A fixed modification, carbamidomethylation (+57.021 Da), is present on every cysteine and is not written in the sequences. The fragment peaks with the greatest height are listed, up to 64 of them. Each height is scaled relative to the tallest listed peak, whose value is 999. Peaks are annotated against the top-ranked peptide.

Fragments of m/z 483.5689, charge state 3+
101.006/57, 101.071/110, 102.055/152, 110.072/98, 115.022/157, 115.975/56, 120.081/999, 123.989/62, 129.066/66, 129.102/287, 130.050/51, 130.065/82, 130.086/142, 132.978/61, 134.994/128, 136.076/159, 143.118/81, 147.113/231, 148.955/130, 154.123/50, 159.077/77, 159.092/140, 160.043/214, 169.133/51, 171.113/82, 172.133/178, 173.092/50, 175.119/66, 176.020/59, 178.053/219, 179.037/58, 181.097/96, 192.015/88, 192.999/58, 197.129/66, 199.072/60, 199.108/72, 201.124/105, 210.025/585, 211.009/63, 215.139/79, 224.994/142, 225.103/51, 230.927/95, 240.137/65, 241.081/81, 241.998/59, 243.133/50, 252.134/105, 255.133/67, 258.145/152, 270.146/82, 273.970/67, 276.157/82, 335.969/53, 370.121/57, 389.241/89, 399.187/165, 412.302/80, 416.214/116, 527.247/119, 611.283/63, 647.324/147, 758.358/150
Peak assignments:
101.071 Imm-Q
102.055 Imm-E
120.081 Imm-F
129.102 y1-H2O
130.086 y1-NH3
147.113 y1
171.113 a2
181.097 b2-H2O
199.108 b2
252.134 b3-H2O
258.145 y2-H2O
270.146 b3
276.157 y2
389.241 y3
399.187 b4
527.247 b5
647.324 y5
758.358 y6-NH3
Best candidate: PTAEQFQEELEK
Match probability: 99%
Mods: none
Mass error: +1.2 ppm
Bonds covered: 8 of 11
Protein match: Caspase-14 (CASP14, P31944)
Protein positions: 56-67
Organism: Homo sapiens
Precursor neutral mass: 1447.685 Da
Cleavage: one end was not made by the enzyme

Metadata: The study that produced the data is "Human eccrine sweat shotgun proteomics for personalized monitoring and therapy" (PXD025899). The sample originates from Homo sapiens. Recorded for this sample: material: eccrine sweat; clinical group: healthy. Proteolysis was carried out with trypsin. Data were collected on Q Exactive Plus. These are deconvoluted peaks, so an ion of higher charge, the precursor included, can appear at its 1+ m/z.